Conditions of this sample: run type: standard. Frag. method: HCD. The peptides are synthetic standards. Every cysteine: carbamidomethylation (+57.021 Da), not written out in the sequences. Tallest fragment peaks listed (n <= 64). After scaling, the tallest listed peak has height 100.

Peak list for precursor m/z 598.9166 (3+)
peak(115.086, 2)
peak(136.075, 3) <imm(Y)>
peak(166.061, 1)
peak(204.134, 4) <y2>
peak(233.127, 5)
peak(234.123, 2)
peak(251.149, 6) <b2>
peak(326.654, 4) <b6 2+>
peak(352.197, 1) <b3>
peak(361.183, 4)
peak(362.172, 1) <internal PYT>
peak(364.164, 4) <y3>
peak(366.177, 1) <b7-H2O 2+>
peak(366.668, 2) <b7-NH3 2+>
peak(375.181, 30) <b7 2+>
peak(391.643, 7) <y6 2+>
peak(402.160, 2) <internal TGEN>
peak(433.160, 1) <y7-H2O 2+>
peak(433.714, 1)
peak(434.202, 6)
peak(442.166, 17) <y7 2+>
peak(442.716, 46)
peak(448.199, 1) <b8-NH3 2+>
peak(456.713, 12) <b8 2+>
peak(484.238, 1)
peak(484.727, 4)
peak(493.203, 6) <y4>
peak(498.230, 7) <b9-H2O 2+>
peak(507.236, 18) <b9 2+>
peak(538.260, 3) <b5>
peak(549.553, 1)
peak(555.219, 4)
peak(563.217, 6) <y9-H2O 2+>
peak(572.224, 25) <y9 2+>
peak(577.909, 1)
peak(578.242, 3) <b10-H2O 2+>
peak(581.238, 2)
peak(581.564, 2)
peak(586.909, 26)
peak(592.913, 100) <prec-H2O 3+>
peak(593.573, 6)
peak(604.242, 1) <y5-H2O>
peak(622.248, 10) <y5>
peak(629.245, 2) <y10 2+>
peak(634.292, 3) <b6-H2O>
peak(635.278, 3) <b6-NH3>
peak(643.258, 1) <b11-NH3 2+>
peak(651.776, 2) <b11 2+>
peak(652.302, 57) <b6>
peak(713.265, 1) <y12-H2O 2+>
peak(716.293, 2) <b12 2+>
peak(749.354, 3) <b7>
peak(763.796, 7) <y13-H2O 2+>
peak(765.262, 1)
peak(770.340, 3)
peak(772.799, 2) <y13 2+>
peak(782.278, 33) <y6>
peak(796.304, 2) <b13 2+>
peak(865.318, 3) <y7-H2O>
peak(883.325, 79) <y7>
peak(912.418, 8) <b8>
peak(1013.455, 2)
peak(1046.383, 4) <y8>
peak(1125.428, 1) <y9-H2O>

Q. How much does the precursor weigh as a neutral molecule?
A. Take the m/z, subtract 1.00728, multiply what remains by 3, and you get 1793.728 Da.

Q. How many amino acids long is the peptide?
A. Its length is 15 residues.

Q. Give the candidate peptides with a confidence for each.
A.
- IHTGENPYTCEECGK | 99%

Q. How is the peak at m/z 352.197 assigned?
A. m/z 352.197 is labelled b3, which refers to the first 3 residues (IHT), charge 1+.